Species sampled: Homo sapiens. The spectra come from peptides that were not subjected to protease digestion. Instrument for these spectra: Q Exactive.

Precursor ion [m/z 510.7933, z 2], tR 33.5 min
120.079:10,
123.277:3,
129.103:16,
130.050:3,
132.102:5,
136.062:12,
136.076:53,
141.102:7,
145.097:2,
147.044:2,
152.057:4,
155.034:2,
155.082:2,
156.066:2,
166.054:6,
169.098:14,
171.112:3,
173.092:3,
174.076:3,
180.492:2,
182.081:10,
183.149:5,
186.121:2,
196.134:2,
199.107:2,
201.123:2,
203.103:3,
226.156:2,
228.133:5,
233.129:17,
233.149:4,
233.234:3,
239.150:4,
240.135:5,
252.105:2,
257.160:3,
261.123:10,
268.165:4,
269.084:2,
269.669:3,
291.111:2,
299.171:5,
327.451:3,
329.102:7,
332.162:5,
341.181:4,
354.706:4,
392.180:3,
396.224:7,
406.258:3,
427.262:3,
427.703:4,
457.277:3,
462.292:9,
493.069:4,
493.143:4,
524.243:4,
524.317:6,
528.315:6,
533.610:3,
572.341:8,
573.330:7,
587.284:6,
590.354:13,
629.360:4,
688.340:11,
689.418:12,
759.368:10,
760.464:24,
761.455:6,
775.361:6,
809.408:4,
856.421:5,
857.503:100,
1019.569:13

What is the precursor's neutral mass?
A neutral mass of 1019.572 Da follows from (m/z − 1.00728) × 2.

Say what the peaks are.
132.102 y1, 233.149 y2, 462.292 y4, 590.354 y5, 689.418 y6, 760.464 y7, 857.503 y8, 261.123 b2, 332.162 b3, 572.341 y5-H2O, 573.330 y5-NH3, 233.129 a2, 141.102 internal-PA-CO, 169.098 internal-PA, 171.112 internal-AV, 203.103 internal-TT, 228.133 internal-VQ, 257.160 internal-QK, 268.165 internal-PAV, 299.171 internal-AVQ, 396.224 internal-PAVQ, 457.277 internal-VQKT, 524.317 internal-PAVQK, 136.076 imm(Y)

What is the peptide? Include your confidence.
1. YPAVQKTTL - very high, 99%

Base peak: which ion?
The peak at m/z 857.503 is assigned to y8, which represents the last 8 residues (PAVQKTTL), charge 1+.